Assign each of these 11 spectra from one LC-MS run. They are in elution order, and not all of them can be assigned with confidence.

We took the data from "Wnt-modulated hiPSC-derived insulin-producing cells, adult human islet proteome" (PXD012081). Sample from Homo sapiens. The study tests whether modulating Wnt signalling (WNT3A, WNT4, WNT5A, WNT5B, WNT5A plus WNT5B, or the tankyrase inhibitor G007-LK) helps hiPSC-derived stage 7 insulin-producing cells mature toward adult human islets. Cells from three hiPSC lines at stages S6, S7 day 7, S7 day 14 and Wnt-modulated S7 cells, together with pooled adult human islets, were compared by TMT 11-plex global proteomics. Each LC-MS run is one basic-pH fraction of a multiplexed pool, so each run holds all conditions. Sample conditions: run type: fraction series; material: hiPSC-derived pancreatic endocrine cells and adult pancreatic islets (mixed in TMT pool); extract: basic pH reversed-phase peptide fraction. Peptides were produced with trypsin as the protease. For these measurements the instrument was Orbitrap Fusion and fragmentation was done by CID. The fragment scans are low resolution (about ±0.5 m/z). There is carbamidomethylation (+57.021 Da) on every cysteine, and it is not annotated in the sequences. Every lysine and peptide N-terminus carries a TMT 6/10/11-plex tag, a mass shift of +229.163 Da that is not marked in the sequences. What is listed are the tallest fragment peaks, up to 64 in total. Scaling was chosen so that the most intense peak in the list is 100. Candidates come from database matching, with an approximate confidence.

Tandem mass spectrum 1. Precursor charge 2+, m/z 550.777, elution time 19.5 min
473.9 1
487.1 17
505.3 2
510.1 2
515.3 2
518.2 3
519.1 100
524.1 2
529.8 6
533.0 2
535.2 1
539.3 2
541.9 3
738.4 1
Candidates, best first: {"IMM[+15.9949]M[+15.9949]GTR": "long shot", "IM[+15.9949]M[+15.9949]MGTR": "long shot", "IM[+15.9949]MM[+15.9949]GTR": "long shot"}
These differ only in where the modification sits.
Peak identities (best match):
473.9 1 n/a
487.1 17 n/a
505.3 2 n/a
510.1 2 n/a
515.3 2 n/a
518.2 3 n/a
519.1 100 n/a
524.1 2 n/a
529.8 6 n/a
533.0 2 n/a
535.2 1 n/a
539.3 2 n/a
541.9 3 precursor-H2O²⁺
738.4 1 n/a

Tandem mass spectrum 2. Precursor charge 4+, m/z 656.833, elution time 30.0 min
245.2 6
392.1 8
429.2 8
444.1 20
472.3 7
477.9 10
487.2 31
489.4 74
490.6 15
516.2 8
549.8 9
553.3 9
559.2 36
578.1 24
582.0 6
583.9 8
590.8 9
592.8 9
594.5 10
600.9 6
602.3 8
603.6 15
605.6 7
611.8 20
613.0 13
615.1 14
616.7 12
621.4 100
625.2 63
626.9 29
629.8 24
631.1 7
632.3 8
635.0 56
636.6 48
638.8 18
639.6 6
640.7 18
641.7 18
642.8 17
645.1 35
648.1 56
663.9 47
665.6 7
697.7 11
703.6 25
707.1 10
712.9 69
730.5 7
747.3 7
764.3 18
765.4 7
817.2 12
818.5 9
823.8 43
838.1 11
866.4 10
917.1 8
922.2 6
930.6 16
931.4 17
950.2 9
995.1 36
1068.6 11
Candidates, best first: {"RSEQLKEESEGEQFPGCR": "near certain"}
Peak identities:
245.2 6 y4²⁺
392.1 8 y3
429.2 8 n/a
444.1 20 n/a
472.3 7 y4-NH3
477.9 10 n/a
487.2 31 n/a
489.4 74 y4
490.6 15 y4 iso1
516.2 8 b9³⁺
549.8 9 n/a
553.3 9 n/a
559.2 36 b10³⁺
578.1 24 n/a
582.0 6 n/a
583.9 8 y10²⁺
590.8 9 n/a
592.8 9 n/a
594.5 10 n/a
600.9 6 b6²⁺
602.3 8 b3
603.6 15 n/a
605.6 7 n/a
611.8 20 n/a
613.0 13 n/a
615.1 14 n/a
616.7 12 n/a
621.4 100 b12³⁺
625.2 63 n/a
626.9 29 n/a
629.8 24 n/a
631.1 7 n/a
632.3 8 n/a
635.0 56 n/a
636.6 48 y5
638.8 18 n/a
639.6 6 n/a
640.7 18 n/a
641.7 18 n/a
642.8 17 n/a
645.1 35 n/a
648.1 56 n/a
663.9 47 b13³⁺
665.6 7 b7²⁺
697.7 11 n/a
703.6 25 n/a
707.1 10 n/a
712.9 69 y12²⁺
730.5 7 b4
747.3 7 n/a
764.3 18 y6 or b16³⁺
765.4 7 n/a
817.2 12 n/a
818.5 9 n/a
823.8 43 n/a
838.1 11 b10²⁺
866.4 10 n/a
917.1 8 n/a
922.2 6 b12-H2O²⁺
930.6 16 n/a
931.4 17 b12²⁺
950.2 9 n/a
995.1 36 b13²⁺
1068.6 11 b14²⁺

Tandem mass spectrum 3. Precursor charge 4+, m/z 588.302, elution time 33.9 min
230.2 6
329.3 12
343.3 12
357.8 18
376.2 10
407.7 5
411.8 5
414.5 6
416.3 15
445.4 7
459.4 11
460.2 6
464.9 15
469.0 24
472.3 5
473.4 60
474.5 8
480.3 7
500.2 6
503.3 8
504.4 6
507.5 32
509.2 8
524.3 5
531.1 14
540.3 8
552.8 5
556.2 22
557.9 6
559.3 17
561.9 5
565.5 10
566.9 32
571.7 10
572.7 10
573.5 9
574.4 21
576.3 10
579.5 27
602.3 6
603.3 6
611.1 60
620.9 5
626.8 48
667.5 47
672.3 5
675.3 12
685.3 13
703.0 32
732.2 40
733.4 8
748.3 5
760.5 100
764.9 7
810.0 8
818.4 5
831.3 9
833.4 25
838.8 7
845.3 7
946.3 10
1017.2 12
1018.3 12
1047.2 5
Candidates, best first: {"DGTATGVDAICTHHPDPK": "near certain"}
Peak identities:
230.2 6 n/a
329.3 12 n/a
343.3 12 y4²⁺
357.8 18 n/a
376.2 10 y1
407.7 5 n/a
411.8 5 y5²⁺
414.5 6 n/a
416.3 15 b7²⁺
445.4 7 n/a
459.4 11 n/a
460.2 6 n/a
464.9 15 n/a
469.0 24 y10³⁺
472.3 5 n/a
473.4 60 y2
474.5 8 y2 iso1
480.3 7 y6²⁺
500.2 6 b9-H2O²⁺
503.3 8 b3
504.4 6 n/a
507.5 32 y11³⁺
509.2 8 b9²⁺
524.3 5 n/a
531.1 14 n/a
540.3 8 n/a
552.8 5 n/a
556.2 22 b4-H2O or b14³⁺
557.9 6 n/a
559.3 17 y13³⁺
561.9 5 n/a
565.5 10 n/a
566.9 32 n/a
571.7 10 n/a
572.7 10 n/a
573.5 9 n/a
574.4 21 b4
576.3 10 n/a
579.5 27 n/a
602.3 6 n/a
603.3 6 n/a
611.1 60 n/a
620.9 5 n/a
626.8 48 b16³⁺
667.5 47 y9²⁺
672.3 5 n/a
675.3 12 b5
685.3 13 y4
703.0 32 y10²⁺
732.2 40 b6
733.4 8 b6 iso1
748.3 5 n/a
760.5 100 y11²⁺
764.9 7 b13²⁺
810.0 8 y12²⁺
818.4 5 n/a
831.3 9 b7
833.4 25 b14²⁺
838.8 7 n/a
845.3 7 n/a
946.3 10 b8
1017.2 12 b9
1018.3 12 n/a
1047.2 5 n/a

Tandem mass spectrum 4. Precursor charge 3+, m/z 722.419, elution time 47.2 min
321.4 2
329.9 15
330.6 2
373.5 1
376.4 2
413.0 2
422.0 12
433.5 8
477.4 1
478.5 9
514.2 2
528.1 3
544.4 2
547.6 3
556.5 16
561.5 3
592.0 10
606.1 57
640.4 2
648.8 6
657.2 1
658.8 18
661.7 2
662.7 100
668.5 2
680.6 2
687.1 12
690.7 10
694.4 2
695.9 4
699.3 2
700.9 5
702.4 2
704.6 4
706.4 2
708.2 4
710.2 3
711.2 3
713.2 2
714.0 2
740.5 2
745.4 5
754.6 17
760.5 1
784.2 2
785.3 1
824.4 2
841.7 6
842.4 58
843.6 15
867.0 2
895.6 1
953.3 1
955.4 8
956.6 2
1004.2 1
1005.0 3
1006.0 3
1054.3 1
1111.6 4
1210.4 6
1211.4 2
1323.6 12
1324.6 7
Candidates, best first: {"RGAPSSPATGVLPSPQGK": "near certain"}
Peak identities:
321.4 2 n/a
329.9 15 y4²⁺
330.6 2 n/a
373.5 1 n/a
376.4 2 y1
413.0 2 n/a
422.0 12 y6²⁺
433.5 8 y2
477.4 1 n/a
478.5 9 y7²⁺
514.2 2 n/a
528.1 3 n/a
544.4 2 n/a
547.6 3 n/a
556.5 16 y9²⁺ or b10²⁺
561.5 3 y3
592.0 10 n/a
606.1 57 b11²⁺
640.4 2 n/a
648.8 6 n/a
657.2 1 n/a
658.8 18 n/a
661.7 2 n/a
662.7 100 b12²⁺
668.5 2 n/a
680.6 2 n/a
687.1 12 n/a
690.7 10 y12²⁺
694.4 2 n/a
695.9 4 n/a
699.3 2 n/a
700.9 5 n/a
702.4 2 n/a
704.6 4 n/a
706.4 2 n/a
708.2 4 n/a
710.2 3 n/a
711.2 3 n/a
713.2 2 n/a
714.0 2 n/a
740.5 2 n/a
745.4 5 y5
754.6 17 b14²⁺
760.5 1 n/a
784.2 2 n/a
785.3 1 n/a
824.4 2 y6-H2O
841.7 6 n/a
842.4 58 y6
843.6 15 y6 iso1
867.0 2 b16²⁺
895.6 1 n/a
953.3 1 n/a
955.4 8 y7
956.6 2 n/a
1004.2 1 n/a
1005.0 3 n/a
1006.0 3 n/a
1054.3 1 n/a
1111.6 4 n/a
1210.4 6 n/a
1211.4 2 n/a
1323.6 12 b12
1324.6 7 b12 iso1

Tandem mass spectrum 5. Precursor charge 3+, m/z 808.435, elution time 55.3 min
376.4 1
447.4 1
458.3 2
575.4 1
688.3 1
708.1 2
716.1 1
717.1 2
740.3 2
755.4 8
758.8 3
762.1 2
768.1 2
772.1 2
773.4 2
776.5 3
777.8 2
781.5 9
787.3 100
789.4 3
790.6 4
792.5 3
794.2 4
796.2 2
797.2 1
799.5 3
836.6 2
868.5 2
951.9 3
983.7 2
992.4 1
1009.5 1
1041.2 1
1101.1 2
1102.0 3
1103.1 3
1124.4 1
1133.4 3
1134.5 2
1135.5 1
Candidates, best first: {"IDEM[+15.9949]EEKEQELQAK": "very likely"}
Peak identities:
376.4 1 n/a
447.4 1 n/a
458.3 2 n/a
575.4 1 n/a
688.3 1 n/a
708.1 2 n/a
716.1 1 n/a
717.1 2 n/a
740.3 2 n/a
755.4 8 n/a
758.8 3 n/a
762.1 2 n/a
768.1 2 n/a
772.1 2 n/a
773.4 2 n/a
776.5 3 n/a
777.8 2 n/a
781.5 9 n/a
787.3 100 n/a
789.4 3 n/a
790.6 4 n/a
792.5 3 n/a
794.2 4 n/a
796.2 2 n/a
797.2 1 n/a
799.5 3 y5-H2O
836.6 2 n/a
868.5 2 b10²⁺
951.9 3 n/a
983.7 2 y12²⁺
992.4 1 n/a
1009.5 1 n/a
1041.2 1 n/a
1101.1 2 n/a
1102.0 3 n/a
1103.1 3 n/a
1124.4 1 n/a
1133.4 3 n/a
1134.5 2 n/a
1135.5 1 n/a

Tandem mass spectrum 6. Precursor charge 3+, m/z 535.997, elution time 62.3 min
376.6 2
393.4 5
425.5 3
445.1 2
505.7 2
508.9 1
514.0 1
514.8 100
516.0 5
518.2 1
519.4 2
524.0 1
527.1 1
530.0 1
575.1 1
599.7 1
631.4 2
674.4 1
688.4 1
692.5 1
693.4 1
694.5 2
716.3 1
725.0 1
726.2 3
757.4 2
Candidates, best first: {"M[+15.9949]KDSLVLLGR": "very likely"}
Peak identities:
376.6 2 n/a
393.4 5 n/a
425.5 3 b3²⁺
445.1 2 n/a
505.7 2 n/a
508.9 1 n/a
514.0 1 n/a
514.8 100 n/a
516.0 5 n/a
518.2 1 n/a
519.4 2 n/a
524.0 1 n/a
527.1 1 n/a
530.0 1 n/a
575.1 1 n/a
599.7 1 n/a
631.4 2 n/a
674.4 1 n/a
688.4 1 n/a
692.5 1 n/a
693.4 1 n/a
694.5 2 n/a
716.3 1 n/a
725.0 1 n/a
726.2 3 n/a
757.4 2 y7

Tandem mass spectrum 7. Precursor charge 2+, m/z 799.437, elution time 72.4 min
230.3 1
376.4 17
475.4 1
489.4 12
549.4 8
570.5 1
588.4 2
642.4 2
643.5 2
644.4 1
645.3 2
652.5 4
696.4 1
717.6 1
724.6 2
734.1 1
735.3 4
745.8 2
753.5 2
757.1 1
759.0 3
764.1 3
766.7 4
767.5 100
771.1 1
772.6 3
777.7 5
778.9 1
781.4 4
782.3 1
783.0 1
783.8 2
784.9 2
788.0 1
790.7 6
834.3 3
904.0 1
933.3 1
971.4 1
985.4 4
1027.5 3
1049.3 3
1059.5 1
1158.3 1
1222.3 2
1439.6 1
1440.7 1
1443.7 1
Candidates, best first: {"GFDNAM[+15.9949]ELVK": "very likely"}
Peak identities:
230.3 1 n/a
376.4 17 y1
475.4 1 n/a
489.4 12 n/a
549.4 8 b3
570.5 1 n/a
588.4 2 n/a
642.4 2 n/a
643.5 2 n/a
644.4 1 n/a
645.3 2 b4-H2O
652.5 4 n/a
696.4 1 n/a
717.6 1 n/a
724.6 2 n/a
734.1 1 n/a
735.3 4 n/a
745.8 2 n/a
753.5 2 n/a
757.1 1 n/a
759.0 3 n/a
764.1 3 n/a
766.7 4 n/a
767.5 100 n/a
771.1 1 n/a
772.6 3 n/a
777.7 5 n/a
778.9 1 n/a
781.4 4 n/a
782.3 1 n/a
783.0 1 n/a
783.8 2 n/a
784.9 2 n/a
788.0 1 n/a
790.7 6 n/a
834.3 3 n/a
904.0 1 n/a
933.3 1 n/a
971.4 1 n/a
985.4 4 n/a
1027.5 3 n/a
1049.3 3 y7
1059.5 1 n/a
1158.3 1 n/a
1222.3 2 n/a
1439.6 1 n/a
1440.7 1 n/a
1443.7 1 n/a

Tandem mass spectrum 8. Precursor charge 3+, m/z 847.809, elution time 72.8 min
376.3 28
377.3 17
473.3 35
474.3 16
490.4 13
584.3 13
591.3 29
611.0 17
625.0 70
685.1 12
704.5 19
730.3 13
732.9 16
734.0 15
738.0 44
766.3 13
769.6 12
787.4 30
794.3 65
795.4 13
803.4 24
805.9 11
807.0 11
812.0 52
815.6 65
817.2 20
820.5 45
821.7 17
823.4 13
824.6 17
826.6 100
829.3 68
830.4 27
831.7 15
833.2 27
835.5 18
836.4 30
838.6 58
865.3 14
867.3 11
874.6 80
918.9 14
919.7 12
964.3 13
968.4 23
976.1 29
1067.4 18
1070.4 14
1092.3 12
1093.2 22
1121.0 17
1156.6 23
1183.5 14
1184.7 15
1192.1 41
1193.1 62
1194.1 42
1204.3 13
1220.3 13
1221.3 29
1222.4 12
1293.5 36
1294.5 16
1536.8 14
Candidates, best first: {"ASYNEPKPEVTYISQK": "near certain"}
Peak identities:
376.3 28 y1
377.3 17 n/a
473.3 35 n/a
474.3 16 n/a
490.4 13 n/a
584.3 13 n/a
591.3 29 y3
611.0 17 n/a
625.0 70 b7²⁺
685.1 12 n/a
704.5 19 y4
730.3 13 n/a
732.9 16 n/a
734.0 15 n/a
738.0 44 b9²⁺
766.3 13 a5
769.6 12 n/a
787.4 30 b10²⁺
794.3 65 b5
795.4 13 b5 iso1
803.4 24 n/a
805.9 11 n/a
807.0 11 n/a
812.0 52 n/a
815.6 65 n/a
817.2 20 n/a
820.5 45 n/a
821.7 17 n/a
823.4 13 n/a
824.6 17 n/a
826.6 100 n/a
829.3 68 n/a
830.4 27 n/a
831.7 15 n/a
833.2 27 n/a
835.5 18 n/a
836.4 30 n/a
838.6 58 n/a
865.3 14 n/a
867.3 11 y5
874.6 80 y11²⁺
918.9 14 n/a
919.7 12 n/a
964.3 13 n/a
968.4 23 y6
976.1 29 b13²⁺
1067.4 18 y7
1070.4 14 n/a
1092.3 12 n/a
1093.2 22 n/a
1121.0 17 y15²⁺
1156.6 23 n/a
1183.5 14 n/a
1184.7 15 n/a
1192.1 41 n/a
1193.1 62 n/a
1194.1 42 n/a
1204.3 13 n/a
1220.3 13 n/a
1221.3 29 n/a
1222.4 12 n/a
1293.5 36 y9
1294.5 16 y9 iso1
1536.8 14 n/a

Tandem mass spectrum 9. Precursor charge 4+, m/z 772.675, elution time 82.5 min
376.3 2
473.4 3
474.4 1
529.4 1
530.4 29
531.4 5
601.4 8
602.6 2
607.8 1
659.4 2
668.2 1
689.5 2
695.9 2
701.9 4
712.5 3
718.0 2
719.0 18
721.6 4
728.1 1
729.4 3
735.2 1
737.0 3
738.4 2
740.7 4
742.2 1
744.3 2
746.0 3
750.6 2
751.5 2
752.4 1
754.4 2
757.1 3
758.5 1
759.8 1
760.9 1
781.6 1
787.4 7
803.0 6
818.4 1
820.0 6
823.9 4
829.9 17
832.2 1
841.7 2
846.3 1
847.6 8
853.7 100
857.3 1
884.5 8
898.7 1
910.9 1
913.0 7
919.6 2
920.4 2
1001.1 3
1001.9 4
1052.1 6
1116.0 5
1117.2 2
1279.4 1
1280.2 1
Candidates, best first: {"KPQTVAASSIYSM[+15.9949]YTQQQAPGK": "near certain"}
Peak identities:
376.3 2 y1
473.4 3 n/a
474.4 1 n/a
529.4 1 n/a
530.4 29 y3
531.4 5 y3 iso1
601.4 8 y4
602.6 2 y4 iso1
607.8 1 n/a
659.4 2 n/a
668.2 1 n/a
689.5 2 n/a
695.9 2 n/a
701.9 4 n/a
712.5 3 n/a
718.0 2 n/a
719.0 18 n/a
721.6 4 b10²⁺
728.1 1 n/a
729.4 3 y5
735.2 1 n/a
737.0 3 n/a
738.4 2 n/a
740.7 4 n/a
742.2 1 n/a
744.3 2 n/a
746.0 3 n/a
750.6 2 n/a
751.5 2 n/a
752.4 1 n/a
754.4 2 n/a
757.1 3 n/a
758.5 1 n/a
759.8 1 n/a
760.9 1 n/a
781.6 1 n/a
787.4 7 n/a
803.0 6 b11²⁺
818.4 1 n/a
820.0 6 n/a
823.9 4 y12²⁺
829.9 17 n/a
832.2 1 n/a
841.7 2 n/a
846.3 1 n/a
847.6 8 n/a
853.7 100 b19³⁺
857.3 1 n/a
884.5 8 n/a
898.7 1 n/a
910.9 1 n/a
913.0 7 n/a
919.6 2 n/a
920.4 2 n/a
1001.1 3 n/a
1001.9 4 b14²⁺
1052.1 6 b15²⁺
1116.0 5 b16²⁺
1117.2 2 n/a
1279.4 1 n/a
1280.2 1 n/a

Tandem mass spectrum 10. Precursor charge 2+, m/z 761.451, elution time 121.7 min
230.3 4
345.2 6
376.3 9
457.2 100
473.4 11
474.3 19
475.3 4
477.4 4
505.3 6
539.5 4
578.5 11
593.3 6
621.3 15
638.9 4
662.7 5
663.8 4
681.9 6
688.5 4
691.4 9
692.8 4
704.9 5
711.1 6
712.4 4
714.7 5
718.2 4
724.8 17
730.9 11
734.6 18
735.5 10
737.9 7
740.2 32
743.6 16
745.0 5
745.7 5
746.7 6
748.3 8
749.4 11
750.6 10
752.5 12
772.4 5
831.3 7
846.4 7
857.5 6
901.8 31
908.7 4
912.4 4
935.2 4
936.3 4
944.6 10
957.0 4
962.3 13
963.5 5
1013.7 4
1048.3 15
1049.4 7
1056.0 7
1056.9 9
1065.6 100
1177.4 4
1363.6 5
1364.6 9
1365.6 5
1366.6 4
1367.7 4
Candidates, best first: {"DEFPLLTTK": "near certain"}
Peak identities:
230.3 4 n/a
345.2 6 b1
376.3 9 y1
457.2 100 n/a
473.4 11 n/a
474.3 19 b2
475.3 4 b2 iso1
477.4 4 y2
505.3 6 n/a
539.5 4 n/a
578.5 11 y3
593.3 6 a3
621.3 15 b3
638.9 4 n/a
662.7 5 n/a
663.8 4 n/a
681.9 6 n/a
688.5 4 n/a
691.4 9 y4
692.8 4 n/a
704.9 5 n/a
711.1 6 n/a
712.4 4 n/a
714.7 5 n/a
718.2 4 n/a
724.8 17 n/a
730.9 11 n/a
734.6 18 n/a
735.5 10 n/a
737.9 7 n/a
740.2 32 n/a
743.6 16 n/a
745.0 5 n/a
745.7 5 n/a
746.7 6 n/a
748.3 8 n/a
749.4 11 n/a
750.6 10 n/a
752.5 12 precursor-H2O²⁺
772.4 5 n/a
831.3 7 b5
846.4 7 n/a
857.5 6 n/a
901.8 31 y6
908.7 4 n/a
912.4 4 n/a
935.2 4 n/a
936.3 4 n/a
944.6 10 b6
957.0 4 n/a
962.3 13 n/a
963.5 5 n/a
1013.7 4 n/a
1048.3 15 n/a
1049.4 7 n/a
1056.0 7 n/a
1056.9 9 n/a
1065.6 100 n/a
1177.4 4 n/a
1363.6 5 n/a
1364.6 9 n/a
1365.6 5 n/a
1366.6 4 n/a
1367.7 4 n/a

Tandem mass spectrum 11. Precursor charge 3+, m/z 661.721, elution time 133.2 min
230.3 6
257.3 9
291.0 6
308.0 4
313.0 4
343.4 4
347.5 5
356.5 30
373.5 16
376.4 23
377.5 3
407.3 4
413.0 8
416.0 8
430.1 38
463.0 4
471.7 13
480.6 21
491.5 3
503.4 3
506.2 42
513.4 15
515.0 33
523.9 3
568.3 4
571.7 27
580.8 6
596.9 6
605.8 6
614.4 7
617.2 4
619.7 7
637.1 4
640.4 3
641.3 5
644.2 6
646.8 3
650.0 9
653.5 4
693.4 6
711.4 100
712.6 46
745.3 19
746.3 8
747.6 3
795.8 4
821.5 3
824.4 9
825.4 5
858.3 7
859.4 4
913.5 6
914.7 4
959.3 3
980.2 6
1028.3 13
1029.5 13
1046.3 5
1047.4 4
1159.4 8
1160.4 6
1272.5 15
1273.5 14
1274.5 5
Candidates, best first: {"LCNQITSLLPTHK": "near certain"}
Peak identities:
230.3 6 n/a
257.3 9 y2²⁺
291.0 6 n/a
308.0 4 n/a
313.0 4 n/a
343.4 4 b1
347.5 5 n/a
356.5 30 y4²⁺
373.5 16 n/a
376.4 23 y1
377.5 3 y1 iso1
407.3 4 n/a
413.0 8 y5²⁺
416.0 8 n/a
430.1 38 b5²⁺
463.0 4 n/a
471.7 13 b6-H2O²⁺ or b6-NH3²⁺
480.6 21 b6²⁺
491.5 3 n/a
503.4 3 b2
506.2 42 n/a
513.4 15 y2
515.0 33 b7-H2O²⁺
523.9 3 b7²⁺
568.3 4 n/a
571.7 27 b8-H2O²⁺ or b8-NH3²⁺
580.8 6 n/a
596.9 6 n/a
605.8 6 n/a
614.4 7 y3
617.2 4 b3
619.7 7 y9²⁺
637.1 4 b9²⁺
640.4 3 n/a
641.3 5 n/a
644.2 6 n/a
646.8 3 n/a
650.0 9 n/a
653.5 4 n/a
693.4 6 y4-H2O
711.4 100 y4
712.6 46 y4 iso1
745.3 19 b4
746.3 8 b4 iso1
747.6 3 n/a
795.8 4 n/a
821.5 3 n/a
824.4 9 y5
825.4 5 y5 iso1
858.3 7 b5
859.4 4 b5 iso1
913.5 6 n/a
914.7 4 n/a
959.3 3 n/a
980.2 6 n/a
1028.3 13 n/a
1029.5 13 b7-NH3
1046.3 5 n/a
1047.4 4 n/a
1159.4 8 n/a
1160.4 6 n/a
1272.5 15 b9
1273.5 14 b9 iso1
1274.5 5 n/a